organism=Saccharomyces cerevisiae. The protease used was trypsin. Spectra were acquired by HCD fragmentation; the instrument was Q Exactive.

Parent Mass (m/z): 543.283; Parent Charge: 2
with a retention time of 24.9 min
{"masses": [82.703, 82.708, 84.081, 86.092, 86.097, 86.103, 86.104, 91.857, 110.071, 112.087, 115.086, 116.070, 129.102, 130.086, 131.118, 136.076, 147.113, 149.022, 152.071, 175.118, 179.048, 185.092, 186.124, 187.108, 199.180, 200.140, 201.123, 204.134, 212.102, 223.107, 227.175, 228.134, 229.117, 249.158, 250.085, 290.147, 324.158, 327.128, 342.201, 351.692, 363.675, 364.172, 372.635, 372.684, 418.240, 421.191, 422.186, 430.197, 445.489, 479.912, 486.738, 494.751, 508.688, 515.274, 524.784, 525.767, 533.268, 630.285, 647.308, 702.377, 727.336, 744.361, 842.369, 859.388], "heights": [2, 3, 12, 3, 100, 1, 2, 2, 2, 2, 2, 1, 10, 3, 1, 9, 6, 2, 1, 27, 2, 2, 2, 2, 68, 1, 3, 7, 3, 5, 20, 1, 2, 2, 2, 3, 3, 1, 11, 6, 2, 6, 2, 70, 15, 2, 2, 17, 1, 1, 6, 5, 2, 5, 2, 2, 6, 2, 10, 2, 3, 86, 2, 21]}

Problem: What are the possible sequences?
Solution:
1) LLDPNDKDR (prob. 0.99)

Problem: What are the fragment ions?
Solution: 84.081 is imm. K-NH3, 86.097 is imm. L/I, 112.087 is imm. R-NH3, 175.118 is y1, 199.180 is a2, 201.123 is int(LD-CO), 212.102 is int(PN), 227.175 is b2, 229.117 is int(LD), 290.147 is y2, 324.158 is y5(2+), 327.128 is int(DPN), 342.201 is b3, 363.675 is y6-H2O(2+), 364.172 is y6-NH3(2+), 372.684 is y6(2+), 418.240 is y3, 421.191 is y7-H2O(2+), 430.197 is y7(2+), 486.738 is y8(2+), 533.268 is y4, 630.285 is y5-NH3, 647.308 is y5, 727.336 is y6-NH3, 744.361 is y6, 842.369 is y7-NH3, 859.388 is y7

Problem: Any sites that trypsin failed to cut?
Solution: Missed cleavage count: 1; located after K7.

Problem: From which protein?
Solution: Dihydroxyacetone kinase 1 (DAK1, P54838), residues 246 to 254.

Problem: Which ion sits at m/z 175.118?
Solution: It is y1 at m/z 175.118: the last residue (R), charge 1+.